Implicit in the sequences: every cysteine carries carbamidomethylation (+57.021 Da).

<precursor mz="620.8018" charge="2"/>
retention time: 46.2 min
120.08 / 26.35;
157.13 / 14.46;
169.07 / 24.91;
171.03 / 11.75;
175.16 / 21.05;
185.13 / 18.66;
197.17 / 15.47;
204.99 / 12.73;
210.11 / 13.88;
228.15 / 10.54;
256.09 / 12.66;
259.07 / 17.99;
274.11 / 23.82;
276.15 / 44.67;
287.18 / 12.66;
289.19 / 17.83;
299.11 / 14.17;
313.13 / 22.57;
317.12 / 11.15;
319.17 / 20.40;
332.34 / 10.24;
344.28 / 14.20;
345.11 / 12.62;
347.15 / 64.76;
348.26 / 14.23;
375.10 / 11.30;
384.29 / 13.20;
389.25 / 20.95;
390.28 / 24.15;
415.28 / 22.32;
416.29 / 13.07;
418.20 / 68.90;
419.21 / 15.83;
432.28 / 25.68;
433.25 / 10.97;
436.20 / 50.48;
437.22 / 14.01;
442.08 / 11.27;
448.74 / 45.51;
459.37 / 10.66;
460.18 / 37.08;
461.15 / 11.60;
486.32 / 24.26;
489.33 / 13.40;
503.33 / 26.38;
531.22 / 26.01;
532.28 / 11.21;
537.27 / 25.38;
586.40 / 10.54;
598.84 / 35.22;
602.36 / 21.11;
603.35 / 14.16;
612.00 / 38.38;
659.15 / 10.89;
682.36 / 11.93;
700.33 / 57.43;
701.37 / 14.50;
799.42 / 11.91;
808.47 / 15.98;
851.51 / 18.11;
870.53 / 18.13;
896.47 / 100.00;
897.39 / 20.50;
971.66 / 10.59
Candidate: ESGAPVYTFGGR (prob. 99%)
Modified residues: none
Mass error: +0.5 ppm
Bonds covered: 8 of 11
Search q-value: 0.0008
Protein match: TonB-dependent receptor (NS258_10910, A0A147J7Z4)
Position in protein: 767-778
Precursor neutral mass: 1239.589 Da
Residues the ladder does not order: E1-G3
Matched peaks:
F immonium	120.08
y1-H2O	157.13
y1	175.16
b3-H2O	256.09
b3	274.11
y3	289.19
a4	317.12
b4	345.11
y4-H2O	418.20
y4	436.20
y4 M+1	437.22
b5	442.08
y8²⁺	448.74
y5	537.27
precursor-H2O²⁺	612.00
y6-H2O	682.36
y6	700.33
y6 M+1	701.37
y7	799.42
y8	896.47
y8 M+1	897.39

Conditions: The study covers Rhizobium sp. Leaf68 and Sphingomonas sp. Leaf257. The peptides come from proteins digested with trypsin. Precursors were fragmented using HCD; instrument: Orbitrap Fusion. Expect fragment mass errors of up to 0.5 m/z.